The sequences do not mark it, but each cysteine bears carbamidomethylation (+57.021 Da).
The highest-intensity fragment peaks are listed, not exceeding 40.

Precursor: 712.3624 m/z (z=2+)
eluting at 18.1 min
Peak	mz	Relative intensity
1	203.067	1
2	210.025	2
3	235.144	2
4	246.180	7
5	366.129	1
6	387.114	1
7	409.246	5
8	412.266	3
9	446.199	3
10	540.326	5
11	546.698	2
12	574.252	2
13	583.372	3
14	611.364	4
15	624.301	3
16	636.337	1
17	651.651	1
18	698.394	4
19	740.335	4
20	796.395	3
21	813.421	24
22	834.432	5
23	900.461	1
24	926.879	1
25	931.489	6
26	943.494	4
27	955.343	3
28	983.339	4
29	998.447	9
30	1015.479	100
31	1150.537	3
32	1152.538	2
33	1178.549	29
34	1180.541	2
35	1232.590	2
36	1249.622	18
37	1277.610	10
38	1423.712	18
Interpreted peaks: 246.180: y2, 409.246: y3, 412.266: b4, 540.326: b5, 611.364: b6, 698.394: b7, 813.421: b8, 900.461: b9, 1015.479: b10, 1178.549: b11, 1277.610: b12, 1150.537: y11-H2O, 796.395: b8-NH3, 998.447: b10-NH3, 583.372: a6, 1249.622: a12, 1423.712: prec, 203.067: internal SD, 366.129: internal SDY
Rank 1: RVGVQASDSDYVK
Match confidence: 99%
Other candidates: none close
Mods: none
Calculated mass: 1422.7103 Da
Precursor mass error: -0.0 ppm
Explained intensity: 83%
Cleavages seen: 9 of 12
Measured neutral mass: 1422.710 Da

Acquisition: Tissue lysis, acetone precipitation, reduction and alkylation, trypsin digestion, ZipTip C18 cleanup; nano-LC on a 50 cm PepMap C18 column with a Q Exactive, data-dependent top-10 HCD, label-free quantification. The protease used was trypsin. Spectra from Q Exactive.